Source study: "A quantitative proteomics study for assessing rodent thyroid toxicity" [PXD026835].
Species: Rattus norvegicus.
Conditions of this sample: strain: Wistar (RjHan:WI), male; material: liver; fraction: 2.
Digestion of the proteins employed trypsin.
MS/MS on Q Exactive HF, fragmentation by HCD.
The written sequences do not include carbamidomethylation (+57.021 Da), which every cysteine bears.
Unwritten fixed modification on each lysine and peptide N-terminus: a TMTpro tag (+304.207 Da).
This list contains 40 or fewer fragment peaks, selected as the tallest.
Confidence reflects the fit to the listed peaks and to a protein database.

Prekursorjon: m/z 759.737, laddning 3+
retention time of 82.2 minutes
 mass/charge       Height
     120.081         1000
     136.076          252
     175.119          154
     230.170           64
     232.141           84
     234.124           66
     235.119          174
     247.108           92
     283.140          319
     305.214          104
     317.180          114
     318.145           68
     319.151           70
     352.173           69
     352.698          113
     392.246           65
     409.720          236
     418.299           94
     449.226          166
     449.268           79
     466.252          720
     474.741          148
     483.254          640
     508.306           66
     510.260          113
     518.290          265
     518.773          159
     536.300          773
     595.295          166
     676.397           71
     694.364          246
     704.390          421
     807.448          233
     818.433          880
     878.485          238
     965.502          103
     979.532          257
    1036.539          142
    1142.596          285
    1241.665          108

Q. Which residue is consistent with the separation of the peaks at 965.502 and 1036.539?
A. Delta = 71.037; match: alanine (A) (residue mass 71.037).

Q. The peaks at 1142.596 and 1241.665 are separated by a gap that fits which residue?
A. The observed gap, 99.069, agrees with the residue mass of valine (V), 99.068.

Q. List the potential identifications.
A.
* SGSPANFAVYTALVEPHGR, firm

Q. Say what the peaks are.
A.
175.12  y1
232.14  y2
466.25  y4
595.30  y5
694.36  y6
807.45  y7
878.49  y8
979.53  y9
1142.60  y10
1241.67  y11
392.25  b1
449.27  b2
536.30  b3
704.39  b5
818.43  b6
965.50  b7
1036.54  b8
352.17  y3-NH3
449.23  y4-NH3
518.29  b3-H2O
508.31  a3
676.40  a5
235.12  internal PH
283.14  internal PAN
120.08  Imm-F
136.08  Imm-Y
305.21  whole tag

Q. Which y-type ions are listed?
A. y1, y2, y4, y5, y6, y7, y8, y9, y10 and y11.

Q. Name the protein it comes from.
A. Serine hydroxymethyltransferase (Shmt1, Q6TXG7), residues 316 to 334.

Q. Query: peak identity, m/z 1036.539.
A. m/z: 1036.539 | Ion: b8 | Description: the first 8 residues (SGSPANFA), charge 1+

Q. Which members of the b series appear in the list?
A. b1, b2, b3, b5, b6, b7 and b8.